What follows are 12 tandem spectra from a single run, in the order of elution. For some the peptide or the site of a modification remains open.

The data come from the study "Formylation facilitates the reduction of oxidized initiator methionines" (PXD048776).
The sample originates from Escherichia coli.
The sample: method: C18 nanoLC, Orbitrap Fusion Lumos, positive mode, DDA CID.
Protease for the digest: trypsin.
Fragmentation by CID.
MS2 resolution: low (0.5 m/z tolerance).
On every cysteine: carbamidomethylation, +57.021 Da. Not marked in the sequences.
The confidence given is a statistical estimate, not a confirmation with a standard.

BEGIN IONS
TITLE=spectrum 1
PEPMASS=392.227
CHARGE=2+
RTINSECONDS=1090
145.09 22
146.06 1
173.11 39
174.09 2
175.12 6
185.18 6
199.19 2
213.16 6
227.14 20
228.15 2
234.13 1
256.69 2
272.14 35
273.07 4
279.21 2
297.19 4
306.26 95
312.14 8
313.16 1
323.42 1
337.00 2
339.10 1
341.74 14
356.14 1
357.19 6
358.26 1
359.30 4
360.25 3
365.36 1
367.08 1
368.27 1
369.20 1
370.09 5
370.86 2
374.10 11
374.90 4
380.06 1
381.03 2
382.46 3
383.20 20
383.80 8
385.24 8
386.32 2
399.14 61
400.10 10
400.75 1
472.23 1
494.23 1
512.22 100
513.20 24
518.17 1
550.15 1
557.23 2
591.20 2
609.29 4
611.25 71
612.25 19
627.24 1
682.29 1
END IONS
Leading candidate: TAVISHR - 99%
Chemical formula: C33H58N12O10 | Calculated mass: 782.4399 Da | Protein: Enolase (eno, P0A6Q1)
Marked peaks:
145.09: a2
173.11: b2
175.12: y1
256.69: y4++
272.14: b3
306.26: y5++
312.14: y2
341.74: y6++
357.19: a4
383.20: precursor-H2O++
385.24: b4
386.32: b4 isotope
399.14: y3
400.10: y3 isotope
512.22: y4
513.20: y4 isotope
609.29: b6
611.25: y5
612.25: y5 isotope

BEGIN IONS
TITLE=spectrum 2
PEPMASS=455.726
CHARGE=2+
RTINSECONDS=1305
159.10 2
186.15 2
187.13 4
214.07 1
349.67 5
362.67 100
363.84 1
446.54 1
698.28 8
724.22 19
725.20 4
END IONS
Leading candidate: SVPVQHPM(ox) - 40%
Marked peaks:
159.10: a2
187.13: b2
362.67: y6++
724.22: y6
725.20: y6 isotope

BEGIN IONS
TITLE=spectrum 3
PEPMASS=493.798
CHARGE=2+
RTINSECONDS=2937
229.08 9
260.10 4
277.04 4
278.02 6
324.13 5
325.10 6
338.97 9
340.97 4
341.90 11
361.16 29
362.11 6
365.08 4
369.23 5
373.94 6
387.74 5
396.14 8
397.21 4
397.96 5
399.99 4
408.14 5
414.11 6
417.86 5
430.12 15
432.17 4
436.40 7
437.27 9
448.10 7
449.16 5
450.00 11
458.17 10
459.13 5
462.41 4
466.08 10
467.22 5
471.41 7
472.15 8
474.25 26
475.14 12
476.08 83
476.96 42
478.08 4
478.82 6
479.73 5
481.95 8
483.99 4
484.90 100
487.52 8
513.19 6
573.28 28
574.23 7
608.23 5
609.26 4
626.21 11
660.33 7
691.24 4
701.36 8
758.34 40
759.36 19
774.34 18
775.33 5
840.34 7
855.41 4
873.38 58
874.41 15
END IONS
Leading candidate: IN(deam)GQVITIK - 99%
Chemical formula: C44H79N11O14 | Calculated mass: 985.5808 Da | Protein: Large ribosomal subunit protein uL6 (rplF, P0AG57)
Marked peaks:
229.08: b2
260.10: y2
361.16: y3
362.11: y3 isotope
396.14: b4-H2O
414.11: b4
437.27: y8++
474.25: y4
484.90: precursor-H2O++
513.19: b5
573.28: y5
574.23: y5 isotope
608.23: b6-H2O
626.21: b6
701.36: y6
758.34: y7
759.36: y7 isotope
840.34: b8
855.41: y8-H2O
873.38: y8
874.41: y8 isotope

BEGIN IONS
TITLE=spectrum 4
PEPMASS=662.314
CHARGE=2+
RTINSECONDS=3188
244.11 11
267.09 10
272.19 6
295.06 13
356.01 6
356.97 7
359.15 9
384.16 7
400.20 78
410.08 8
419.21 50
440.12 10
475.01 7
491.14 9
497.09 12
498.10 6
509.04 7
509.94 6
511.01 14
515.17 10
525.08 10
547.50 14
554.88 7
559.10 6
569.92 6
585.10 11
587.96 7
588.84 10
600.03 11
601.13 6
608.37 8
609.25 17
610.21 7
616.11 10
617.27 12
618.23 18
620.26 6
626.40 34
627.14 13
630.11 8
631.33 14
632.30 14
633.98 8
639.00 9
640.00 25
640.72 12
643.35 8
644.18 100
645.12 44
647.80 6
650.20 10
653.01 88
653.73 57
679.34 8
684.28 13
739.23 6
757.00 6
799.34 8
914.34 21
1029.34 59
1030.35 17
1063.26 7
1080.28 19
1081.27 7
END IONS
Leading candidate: FFDN(deam)DVNQVPK - 99%
Chemical formula: C60H86N14O20 | Calculated mass: 1322.6143 Da | Protein: Glucosamine-6-phosphate deaminase (nagB, P0A760)
Marked peaks:
244.11: y2
267.09: a2
295.06: b2
400.20: y7++
410.08: b3
497.09: a4
515.17: y9++
525.08: b4
585.10: y5
588.84: y10++
640.00: b5
653.01: precursor-H2O++
684.28: y6
739.23: b6
799.34: y7
914.34: y8
1029.34: y9
1030.35: y9 isotope
1063.26: b9-NH3
1080.28: b9
1081.27: b9 isotope

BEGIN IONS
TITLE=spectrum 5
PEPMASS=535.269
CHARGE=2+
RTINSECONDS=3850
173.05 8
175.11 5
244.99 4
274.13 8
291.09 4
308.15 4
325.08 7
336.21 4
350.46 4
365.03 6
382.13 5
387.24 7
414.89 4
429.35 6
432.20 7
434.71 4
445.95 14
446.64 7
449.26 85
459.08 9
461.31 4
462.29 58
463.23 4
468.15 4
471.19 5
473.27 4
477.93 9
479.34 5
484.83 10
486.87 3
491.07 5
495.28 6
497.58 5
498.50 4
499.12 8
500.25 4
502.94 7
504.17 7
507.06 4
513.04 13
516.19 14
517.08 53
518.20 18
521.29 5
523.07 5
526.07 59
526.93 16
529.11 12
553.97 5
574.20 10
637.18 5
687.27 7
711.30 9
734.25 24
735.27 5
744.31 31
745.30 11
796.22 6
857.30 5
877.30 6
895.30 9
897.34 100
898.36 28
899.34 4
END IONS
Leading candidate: TAYW(diox)ELVR - 90%
Chemical formula: C49H72N12O15 | Calculated mass: 1068.5240 Da | Protein: D-tagatose-1,6-bisphosphate aldolase subunit GatZ (gatZ, Q8X7H4)
Marked peaks:
173.05: b2
175.11: y1
274.13: y2
308.15: a3
387.24: y3
449.26: y6++
484.83: y7++
516.19: y4
526.07: precursor-H2O++
734.25: y5
735.27: y5 isotope
796.22: b6
877.30: b7-H2O
895.30: b7
897.34: y6
898.36: y6 isotope

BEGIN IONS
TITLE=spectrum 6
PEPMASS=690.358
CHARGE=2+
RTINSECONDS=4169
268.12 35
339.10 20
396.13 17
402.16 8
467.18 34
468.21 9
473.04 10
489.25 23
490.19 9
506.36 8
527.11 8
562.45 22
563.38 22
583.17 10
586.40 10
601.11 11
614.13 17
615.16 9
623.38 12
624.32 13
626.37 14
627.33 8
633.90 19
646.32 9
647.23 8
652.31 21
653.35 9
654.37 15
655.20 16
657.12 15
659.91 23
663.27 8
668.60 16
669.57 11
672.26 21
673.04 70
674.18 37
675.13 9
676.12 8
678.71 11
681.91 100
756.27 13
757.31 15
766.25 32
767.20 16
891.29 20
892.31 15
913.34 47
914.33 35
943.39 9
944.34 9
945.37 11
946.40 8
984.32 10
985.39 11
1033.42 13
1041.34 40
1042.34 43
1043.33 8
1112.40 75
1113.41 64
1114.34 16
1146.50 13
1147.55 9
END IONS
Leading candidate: (+26)-LQAGAFNYSLNR - 85%
Calculated mass: 1378.6993 Da | Protein: Antigen 43 (flu, P39180)
Marked peaks:
268.12: b2
339.10: b3
396.13: b4
402.16: y3
467.18: b5
468.21: b5 isotope
489.25: y4
490.19: y4 isotope
614.13: b6
652.31: y5
653.35: y5 isotope
766.25: y6
767.20: y6 isotope
891.29: b8
913.34: y7
914.33: y7 isotope
984.32: y8
1041.34: y9
1112.40: y10
1113.41: y10 isotope

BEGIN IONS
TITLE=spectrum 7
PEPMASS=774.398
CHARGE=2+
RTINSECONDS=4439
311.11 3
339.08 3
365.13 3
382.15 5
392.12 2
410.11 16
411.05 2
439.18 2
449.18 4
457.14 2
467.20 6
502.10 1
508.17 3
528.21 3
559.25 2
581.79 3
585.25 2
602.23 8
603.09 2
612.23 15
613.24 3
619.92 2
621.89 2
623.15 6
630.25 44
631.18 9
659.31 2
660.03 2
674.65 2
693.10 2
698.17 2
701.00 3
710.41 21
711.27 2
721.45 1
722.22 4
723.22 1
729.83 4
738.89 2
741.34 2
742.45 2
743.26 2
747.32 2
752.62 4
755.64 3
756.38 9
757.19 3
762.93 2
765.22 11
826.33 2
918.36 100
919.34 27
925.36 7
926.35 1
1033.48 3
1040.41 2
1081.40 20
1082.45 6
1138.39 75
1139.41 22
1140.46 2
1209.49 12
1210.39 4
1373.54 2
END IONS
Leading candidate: AGPLAGYPVVDM(diox)GIR - 90%
Chemical formula: C68H110N18O21S | Calculated mass: 1546.7814 Da | Protein: Elongation factor G (fusA, P0A6N0)
Marked peaks:
311.11: a4
339.08: b4
382.15: a5
392.12: b5-H2O
410.11: b5
411.05: b5 isotope
449.18: b6-H2O
467.20: b6
508.17: y4
602.23: a7
612.23: b7-H2O
613.24: b7-H2O isotope
623.15: y5
630.25: b7
631.18: b7 isotope
710.41: y13++
722.22: y6
723.22: y6 isotope
729.83: y14-H2O++
738.89: y14++
765.22: precursor-H2O++
826.33: b9
918.36: y8
919.34: y8 isotope
925.36: b10
926.35: b10 isotope
1040.41: b11
1081.40: y9
1082.45: y9 isotope
1138.39: y10
1139.41: y10 isotope
1209.49: y11
1210.39: y11 isotope
1373.54: b14

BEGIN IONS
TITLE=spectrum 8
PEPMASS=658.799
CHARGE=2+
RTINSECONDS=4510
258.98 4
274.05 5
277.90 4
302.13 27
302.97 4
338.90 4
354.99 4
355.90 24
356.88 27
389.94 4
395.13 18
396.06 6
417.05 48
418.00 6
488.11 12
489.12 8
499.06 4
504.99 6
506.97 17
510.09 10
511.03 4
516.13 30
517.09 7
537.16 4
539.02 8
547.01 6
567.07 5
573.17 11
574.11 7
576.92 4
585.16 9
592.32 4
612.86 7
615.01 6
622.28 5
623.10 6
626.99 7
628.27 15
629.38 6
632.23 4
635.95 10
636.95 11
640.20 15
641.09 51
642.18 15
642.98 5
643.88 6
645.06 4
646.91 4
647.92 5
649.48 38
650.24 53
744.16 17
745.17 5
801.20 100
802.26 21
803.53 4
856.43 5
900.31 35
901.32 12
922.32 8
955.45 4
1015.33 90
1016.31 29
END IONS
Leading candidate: (+26)-FQDVGSFDYGR - 85%
Calculated mass: 1315.5833 Da | Protein: Outer membrane porin C (ompC, Q8XE41)
Marked peaks:
274.05: a2
302.13: b2
395.13: y3
396.06: y3 isotope
417.05: b3
418.00: b3 isotope
488.11: a4
499.06: b4-NH3
510.09: y4
511.03: y4 isotope
516.13: b4
517.09: b4 isotope
573.17: b5
632.23: a6
640.20: y5-NH3
649.48: precursor-H2O++
744.16: y6
745.17: y6 isotope
801.20: y7
802.26: y7 isotope
900.31: y8
901.32: y8 isotope
922.32: b8
1015.33: y9
1016.31: y9 isotope

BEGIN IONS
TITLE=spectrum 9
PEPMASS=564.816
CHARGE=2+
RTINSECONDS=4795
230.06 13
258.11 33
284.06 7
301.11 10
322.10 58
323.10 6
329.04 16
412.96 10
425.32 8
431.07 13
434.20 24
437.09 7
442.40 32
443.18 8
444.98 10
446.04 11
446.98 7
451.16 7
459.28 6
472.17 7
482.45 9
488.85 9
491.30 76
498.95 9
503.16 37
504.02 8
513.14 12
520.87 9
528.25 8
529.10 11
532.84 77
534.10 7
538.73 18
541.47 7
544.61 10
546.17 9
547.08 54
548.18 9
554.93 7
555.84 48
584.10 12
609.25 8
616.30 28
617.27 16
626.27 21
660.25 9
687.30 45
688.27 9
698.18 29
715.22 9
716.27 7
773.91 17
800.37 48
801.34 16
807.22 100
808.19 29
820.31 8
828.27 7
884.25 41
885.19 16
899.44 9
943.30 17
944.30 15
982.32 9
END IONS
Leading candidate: NN(deam)VLALGDLAK - 80%; N(deam)NVLALGDLAK - 20%
Positional isomers that this scan does not fully resolve.
Protein: Probable hydrolase YcaC (ycaC, P21367)
Marked peaks (top candidate):
230.06: b2
301.11: a3
329.04: b3
446.04: y4
503.16: y5
504.02: y5 isotope
513.14: b5
555.84: precursor-H2O++
609.25: b6-NH3
616.30: y6
626.27: b6
687.30: y7
688.27: y7 isotope
800.37: y8
801.34: y8 isotope
899.44: y9
982.32: b10

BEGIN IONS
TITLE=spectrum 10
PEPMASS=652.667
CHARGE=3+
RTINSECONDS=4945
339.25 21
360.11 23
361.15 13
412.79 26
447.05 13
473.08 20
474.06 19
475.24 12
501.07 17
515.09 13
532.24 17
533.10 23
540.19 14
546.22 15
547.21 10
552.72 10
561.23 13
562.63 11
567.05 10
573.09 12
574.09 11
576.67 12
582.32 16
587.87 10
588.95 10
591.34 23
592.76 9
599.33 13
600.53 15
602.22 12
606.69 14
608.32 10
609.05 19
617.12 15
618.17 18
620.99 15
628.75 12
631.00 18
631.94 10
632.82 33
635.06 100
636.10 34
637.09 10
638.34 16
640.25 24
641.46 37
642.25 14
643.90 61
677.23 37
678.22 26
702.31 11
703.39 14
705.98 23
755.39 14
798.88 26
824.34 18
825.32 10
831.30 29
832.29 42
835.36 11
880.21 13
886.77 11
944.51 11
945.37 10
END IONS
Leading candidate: IAYVVQTN(deam)GGQFPYELR - 75%
Marked peaks:
546.22: b5
567.05: b11++
591.34: y10++
677.23: y5
705.98: y12++
755.39: y13++
824.34: y6
825.32: y6 isotope
886.77: y15++

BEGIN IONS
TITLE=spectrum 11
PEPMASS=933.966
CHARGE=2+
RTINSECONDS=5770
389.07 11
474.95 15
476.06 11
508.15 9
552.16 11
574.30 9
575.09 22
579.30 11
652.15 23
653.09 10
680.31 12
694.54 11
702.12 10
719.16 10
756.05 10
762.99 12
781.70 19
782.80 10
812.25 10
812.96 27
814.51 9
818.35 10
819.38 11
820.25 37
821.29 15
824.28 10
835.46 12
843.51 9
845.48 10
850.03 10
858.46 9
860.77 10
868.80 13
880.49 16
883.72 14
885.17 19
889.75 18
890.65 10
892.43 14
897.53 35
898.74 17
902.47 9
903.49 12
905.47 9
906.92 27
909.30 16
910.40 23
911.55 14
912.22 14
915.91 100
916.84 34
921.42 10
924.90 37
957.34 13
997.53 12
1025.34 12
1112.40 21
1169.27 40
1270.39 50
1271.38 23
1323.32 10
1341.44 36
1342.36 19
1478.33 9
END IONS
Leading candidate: ELLGLATGSDN(deam)GWYTLR - 95%
Chemical formula: C83H127N21O28 | Calculated mass: 1865.9159 Da | Protein: Ribosomal protein S12 methylthiotransferase accessory factor YcaO (ycaO, P75838)
Marked peaks:
389.07: y3
508.15: b5-H2O
552.16: y4
579.30: b6-H2O
680.31: b7-H2O
812.96: y15++
824.28: b9-H2O
910.40: y7
911.55: y7 isotope
924.90: precursor-H2O++
957.34: b10
1025.34: y8
1112.40: y9
1169.27: y10
1270.39: y11
1271.38: y11 isotope
1341.44: y12
1342.36: y12 isotope

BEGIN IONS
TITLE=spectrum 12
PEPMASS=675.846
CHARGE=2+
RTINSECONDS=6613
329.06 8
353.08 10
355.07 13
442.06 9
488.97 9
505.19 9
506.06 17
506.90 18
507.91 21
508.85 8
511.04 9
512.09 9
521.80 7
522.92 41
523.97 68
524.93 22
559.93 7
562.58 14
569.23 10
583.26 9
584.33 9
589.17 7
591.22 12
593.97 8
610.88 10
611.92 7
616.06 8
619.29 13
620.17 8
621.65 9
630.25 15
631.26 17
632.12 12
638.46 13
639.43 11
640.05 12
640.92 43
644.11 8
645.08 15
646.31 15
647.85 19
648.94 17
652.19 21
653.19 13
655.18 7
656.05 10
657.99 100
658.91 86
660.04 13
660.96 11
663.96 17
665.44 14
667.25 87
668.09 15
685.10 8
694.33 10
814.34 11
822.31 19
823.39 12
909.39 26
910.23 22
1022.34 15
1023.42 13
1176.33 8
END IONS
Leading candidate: NN(deam)VLSGLFCGLR - 35%; N(deam)NVLSGLFCGLR - 10%
Positional isomers that this scan does not fully resolve.
Marked peaks (top candidate):
329.06: b3
442.06: b4
505.19: y4
511.04: b5-H2O
569.23: b6-NH3
652.19: y5
822.31: y7
823.39: y7 isotope
909.39: y8
1022.34: y9
1176.33: b11